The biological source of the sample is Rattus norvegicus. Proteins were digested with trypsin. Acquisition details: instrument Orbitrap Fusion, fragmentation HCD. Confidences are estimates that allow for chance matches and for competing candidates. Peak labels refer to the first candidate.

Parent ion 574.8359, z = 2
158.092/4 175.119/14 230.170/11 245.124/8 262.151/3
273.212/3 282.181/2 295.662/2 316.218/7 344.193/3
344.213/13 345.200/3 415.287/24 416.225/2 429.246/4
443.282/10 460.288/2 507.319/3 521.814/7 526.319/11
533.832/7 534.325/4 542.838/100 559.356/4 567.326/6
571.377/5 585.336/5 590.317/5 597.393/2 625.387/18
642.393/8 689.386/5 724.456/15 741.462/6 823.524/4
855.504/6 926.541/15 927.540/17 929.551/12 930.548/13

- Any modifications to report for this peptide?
  Yes. On the peptide: a TMT 6/10/11-plex tag on the N-terminus and oxidation on M3.

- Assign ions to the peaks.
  {"y1+": 175.12, "y2+": 262.15, "y4+": 460.29, "y5+": 559.36, "b1+": 344.21, "b2+": 443.28, "b3+": 590.32, "b4+": 689.39, "y1-NH3+": 158.09, "y2-NH3+": 245.12, "y3-NH3+": 344.19, "y6-CH4SO+": 642.39, "y7-CH4SO+": 741.46, "b3-CH4SO+": 526.32, "b4-CH4SO+": 625.39, "b5-CH4SO+": 724.46, "b6-CH4SO+": 823.52, "a1+": 316.22, "a2+": 415.29, "precursor-CH4SO++": 542.84, "tag ion": 230.17}

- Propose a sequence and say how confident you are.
  [+229.1629]-NVM[+15.9949]VVVSR (0.99)

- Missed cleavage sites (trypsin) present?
  No missed sites.